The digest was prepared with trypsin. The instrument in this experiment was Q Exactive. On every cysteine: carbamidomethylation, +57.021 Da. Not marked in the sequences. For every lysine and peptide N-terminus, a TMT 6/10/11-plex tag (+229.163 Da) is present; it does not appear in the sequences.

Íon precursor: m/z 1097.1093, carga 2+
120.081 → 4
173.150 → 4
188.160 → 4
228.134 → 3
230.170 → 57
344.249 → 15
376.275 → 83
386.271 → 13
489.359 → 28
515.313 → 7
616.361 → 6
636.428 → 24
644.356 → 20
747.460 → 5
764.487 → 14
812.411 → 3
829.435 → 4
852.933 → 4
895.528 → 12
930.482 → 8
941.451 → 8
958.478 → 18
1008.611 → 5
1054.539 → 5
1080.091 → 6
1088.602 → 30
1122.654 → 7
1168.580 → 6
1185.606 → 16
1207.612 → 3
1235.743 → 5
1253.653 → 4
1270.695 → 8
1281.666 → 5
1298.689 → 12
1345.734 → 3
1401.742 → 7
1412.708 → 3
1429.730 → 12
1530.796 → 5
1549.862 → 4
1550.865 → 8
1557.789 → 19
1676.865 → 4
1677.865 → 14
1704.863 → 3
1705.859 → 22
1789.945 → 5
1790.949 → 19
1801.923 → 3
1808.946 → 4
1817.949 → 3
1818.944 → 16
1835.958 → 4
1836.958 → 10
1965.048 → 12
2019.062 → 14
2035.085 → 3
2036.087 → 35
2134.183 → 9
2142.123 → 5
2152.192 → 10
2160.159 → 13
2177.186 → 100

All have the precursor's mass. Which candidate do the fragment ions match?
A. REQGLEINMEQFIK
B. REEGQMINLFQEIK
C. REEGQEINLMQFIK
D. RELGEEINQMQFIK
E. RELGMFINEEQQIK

REEGQEINLMQFIK, labeled C. b and y ions with a match: 12 for A, 10 for B, 21 for C, 13 for D and 7 for E.

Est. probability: 99%
Peak identities:
120.081 F immonium
228.134 IN internal
230.170 whole tag
376.275 y1
386.271 b1
489.359 y2
515.313 b2
616.361 a3
636.428 y3
644.356 b3
747.460 y4-NH3
764.487 y4
812.411 b5-NH3
829.435 b5
852.933 b12++
895.528 y5
930.482 a6
941.451 b6-NH3
958.478 b6
1008.611 y6
1054.539 b7-NH3
1088.602 p-NH3++
1122.654 y7
1168.580 b8-NH3
1185.606 b8
1235.743 y8
1270.695 a9
1281.666 b9-NH3
1298.689 b9
1401.742 a10
1412.708 b10-NH3
1429.730 b10
1549.862 y11
1557.789 b11
1676.865 a12
1704.863 b12
1789.945 y13-H2O
1817.949 b13